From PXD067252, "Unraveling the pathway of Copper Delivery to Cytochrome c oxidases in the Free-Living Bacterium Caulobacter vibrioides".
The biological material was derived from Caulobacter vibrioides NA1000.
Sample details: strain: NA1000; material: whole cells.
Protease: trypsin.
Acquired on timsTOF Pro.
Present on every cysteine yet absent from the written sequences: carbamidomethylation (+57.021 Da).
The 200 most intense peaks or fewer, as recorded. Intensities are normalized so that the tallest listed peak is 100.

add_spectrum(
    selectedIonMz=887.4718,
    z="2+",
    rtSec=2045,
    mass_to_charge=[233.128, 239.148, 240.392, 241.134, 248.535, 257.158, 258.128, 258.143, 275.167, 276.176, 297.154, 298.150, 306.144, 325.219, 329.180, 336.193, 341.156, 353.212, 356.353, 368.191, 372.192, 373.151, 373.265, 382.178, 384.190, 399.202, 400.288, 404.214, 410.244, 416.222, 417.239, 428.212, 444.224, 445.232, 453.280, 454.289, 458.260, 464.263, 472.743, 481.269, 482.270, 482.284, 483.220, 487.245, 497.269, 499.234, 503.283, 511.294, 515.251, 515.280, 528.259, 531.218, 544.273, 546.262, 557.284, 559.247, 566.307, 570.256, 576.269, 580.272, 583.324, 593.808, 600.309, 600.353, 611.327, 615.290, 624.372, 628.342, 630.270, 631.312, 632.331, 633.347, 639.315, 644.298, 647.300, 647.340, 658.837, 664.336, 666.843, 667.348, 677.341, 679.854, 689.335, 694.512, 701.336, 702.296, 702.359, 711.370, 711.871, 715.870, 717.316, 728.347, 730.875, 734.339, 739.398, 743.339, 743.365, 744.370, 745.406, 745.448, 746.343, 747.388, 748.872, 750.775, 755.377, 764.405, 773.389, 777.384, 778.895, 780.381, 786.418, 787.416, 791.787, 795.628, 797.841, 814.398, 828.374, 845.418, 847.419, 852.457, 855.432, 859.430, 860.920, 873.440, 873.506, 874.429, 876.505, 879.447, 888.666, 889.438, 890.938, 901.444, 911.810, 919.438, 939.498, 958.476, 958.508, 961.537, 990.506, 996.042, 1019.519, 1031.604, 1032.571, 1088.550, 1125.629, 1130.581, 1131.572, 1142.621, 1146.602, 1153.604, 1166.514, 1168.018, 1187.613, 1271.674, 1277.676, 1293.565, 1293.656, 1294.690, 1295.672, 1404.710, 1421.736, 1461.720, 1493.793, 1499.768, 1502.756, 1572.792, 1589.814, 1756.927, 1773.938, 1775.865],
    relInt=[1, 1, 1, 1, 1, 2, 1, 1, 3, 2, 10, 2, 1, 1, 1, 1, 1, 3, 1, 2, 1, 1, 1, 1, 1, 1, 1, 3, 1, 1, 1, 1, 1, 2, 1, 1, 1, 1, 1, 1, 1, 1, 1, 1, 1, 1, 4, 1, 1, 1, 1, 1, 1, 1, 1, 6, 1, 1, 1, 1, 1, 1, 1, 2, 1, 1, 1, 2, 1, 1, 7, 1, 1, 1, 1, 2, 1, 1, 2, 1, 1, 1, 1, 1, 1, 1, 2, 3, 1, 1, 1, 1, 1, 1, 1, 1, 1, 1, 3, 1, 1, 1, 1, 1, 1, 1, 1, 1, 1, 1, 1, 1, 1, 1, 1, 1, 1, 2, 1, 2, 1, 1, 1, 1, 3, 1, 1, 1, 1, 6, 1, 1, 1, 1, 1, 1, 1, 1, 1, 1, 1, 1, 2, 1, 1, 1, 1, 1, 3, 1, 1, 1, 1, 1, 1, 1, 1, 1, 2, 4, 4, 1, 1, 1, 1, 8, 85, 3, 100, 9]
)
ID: ALPAQFDASKLEVEQK 0.99
Formula: C79H128N20O26
Error: -1.0 ppm
Intensity explained: 68%
Bonds covered: 12 of 15
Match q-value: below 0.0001
Taxon: Caulobacter vibrioides
Measured neutral mass: 1772.929 Da
Fragment matches:
258.14: y2-17
275.17: y2
297.15: internal PAQ
353.21: b4
404.21: y3
444.22: internal PAQF
453.28: a5
458.26: internal SKLE
481.27: b5
482.27: b5 iso1
503.28: y4
515.28: b10^2
559.25: internal PAQFD
600.35: a6
611.33: b6-17
615.29: y5-17
628.34: b6
632.33: y5
647.34: y11^2
702.36: y12-18^2
711.37: y12^2
711.87: y12^2 iso1
743.37: b7
745.41: y6
786.42: y14-18^2
814.40: b8
873.51: y7
901.44: b9
1142.62: b11
1146.60: y10
1271.67: b12
1293.66: y11
1404.71: y12-17
1421.74: y12
1499.77: b14
1572.79: y14-17
1589.81: y14
1773.94: parent